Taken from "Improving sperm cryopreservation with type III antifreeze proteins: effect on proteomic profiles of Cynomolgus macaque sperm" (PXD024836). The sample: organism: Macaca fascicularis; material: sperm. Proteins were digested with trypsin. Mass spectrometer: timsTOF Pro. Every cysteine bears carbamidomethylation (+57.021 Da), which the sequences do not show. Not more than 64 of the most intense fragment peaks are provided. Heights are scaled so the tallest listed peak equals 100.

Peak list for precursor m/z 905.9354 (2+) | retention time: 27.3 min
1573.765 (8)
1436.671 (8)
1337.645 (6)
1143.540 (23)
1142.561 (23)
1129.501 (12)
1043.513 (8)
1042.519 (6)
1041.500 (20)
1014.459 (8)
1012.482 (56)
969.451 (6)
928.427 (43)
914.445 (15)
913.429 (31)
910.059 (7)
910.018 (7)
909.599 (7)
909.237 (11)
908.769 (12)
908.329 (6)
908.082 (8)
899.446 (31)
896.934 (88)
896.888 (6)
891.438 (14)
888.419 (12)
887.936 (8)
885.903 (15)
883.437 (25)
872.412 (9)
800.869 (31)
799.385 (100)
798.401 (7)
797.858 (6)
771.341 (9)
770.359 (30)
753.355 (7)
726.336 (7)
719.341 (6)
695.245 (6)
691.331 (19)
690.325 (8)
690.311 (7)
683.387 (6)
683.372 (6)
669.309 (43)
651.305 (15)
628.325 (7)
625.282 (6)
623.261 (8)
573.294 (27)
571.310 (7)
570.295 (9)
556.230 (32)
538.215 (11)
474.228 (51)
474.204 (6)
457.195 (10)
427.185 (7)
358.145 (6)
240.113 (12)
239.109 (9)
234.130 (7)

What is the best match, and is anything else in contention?
HTSTELTIEPEVPSDR
Probability correct: 99%
Alternative assignments: none

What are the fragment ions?
799.39 -> y7; 896.93 -> p-18^2; 1012.48 -> b9; 474.23 -> y4; 928.43 -> y8; 669.31 -> b6; 556.23 -> b5; 770.36 -> b7; 573.29 -> y5; 883.44 -> b8; 1142.56 -> y10; 1041.50 -> y9; 651.31 -> b6-18; 538.22 -> b5-18; 457.20 -> y4-17; 239.11 -> b2; 628.33 -> y11^2; 427.19 -> b4; 1337.65 -> b12
Probably co-isolated: IVYGHLDDPAGQEIER, charge 2, m/z 906.44; its peaks: 570.30 -> b5; 798.40 -> b7; 899.45 -> y8; 913.43 -> b8; 1129.50 -> y10